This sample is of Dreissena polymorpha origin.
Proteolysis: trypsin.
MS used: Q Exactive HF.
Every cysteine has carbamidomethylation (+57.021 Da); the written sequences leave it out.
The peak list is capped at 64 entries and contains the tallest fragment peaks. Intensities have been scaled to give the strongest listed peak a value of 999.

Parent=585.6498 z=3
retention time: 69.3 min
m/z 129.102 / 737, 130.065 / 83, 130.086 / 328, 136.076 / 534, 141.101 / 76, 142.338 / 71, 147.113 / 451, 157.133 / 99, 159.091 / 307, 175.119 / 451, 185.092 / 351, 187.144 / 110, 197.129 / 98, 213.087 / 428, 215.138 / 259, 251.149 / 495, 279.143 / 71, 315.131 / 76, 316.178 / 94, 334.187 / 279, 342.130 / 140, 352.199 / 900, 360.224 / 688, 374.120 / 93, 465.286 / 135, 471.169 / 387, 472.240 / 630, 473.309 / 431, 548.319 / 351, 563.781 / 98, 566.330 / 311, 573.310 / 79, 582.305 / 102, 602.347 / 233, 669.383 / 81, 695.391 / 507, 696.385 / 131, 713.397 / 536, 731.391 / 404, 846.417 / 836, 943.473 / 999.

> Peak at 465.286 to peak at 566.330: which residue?
With a residue mass of 101.048, threonine (T) matches the gap of 101.044.

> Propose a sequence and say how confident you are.
1. TIHLTFVPDEEIGGVK 99%

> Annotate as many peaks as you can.
129.10 (y1-H2O), 130.09 (y1-NH3), 147.11 (y1), 185.09 (internal-PD-CO), 187.14 (a2), 197.13 (b2-H2O), 213.09 (internal-PD), 215.14 (b2), 251.15 (internal-IH), 334.19 (b3-H2O), 342.13 (internal-PDE), 352.20 (b3), 360.22 (y4), 374.12 (internal-DEE), 465.29 (b4), 471.17 (internal-PDEE), 472.24 (y9(2+)), 473.31 (y5), 548.32 (b5-H2O), 566.33 (b5), 602.35 (y6), 695.39 (b6-H2O), 713.40 (b6), 731.39 (y7), 846.42 (y8), 943.47 (y9)

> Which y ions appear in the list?
y1, y4, y5, y6, y7, y8 and y9.

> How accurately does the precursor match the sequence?
The calculated m/z comes out at 585.6490, for an error of +1.4 ppm.

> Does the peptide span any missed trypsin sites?
No missed cleavages.

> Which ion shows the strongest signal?
mz=943.473; ion=y9; description=the last 9 residues (PDEEIGGVK), charge 1+